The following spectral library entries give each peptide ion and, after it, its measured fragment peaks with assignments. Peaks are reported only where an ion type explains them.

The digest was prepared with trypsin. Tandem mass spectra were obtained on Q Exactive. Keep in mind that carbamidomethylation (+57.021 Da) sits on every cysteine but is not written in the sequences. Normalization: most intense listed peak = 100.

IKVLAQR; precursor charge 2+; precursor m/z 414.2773
157.13	6	int LA-CO
158.09	2	y1-NH3+
175.12	19	y1+
185.13	3	int LA
185.16	2	int VL-CO
213.16	2	int VL
225.16	1	b2-NH3+
242.19	9	b2+
286.15	2	y2-NH3+
303.18	2	y2+
341.25	6	b3+
349.22	3	y6-NH3++
357.19	2	y3-NH3+
357.73	13	y6++
374.21	10	y3+
487.30	39	y4+
586.37	100	y5+
714.46	12	y6+
Estimated probability: 0.99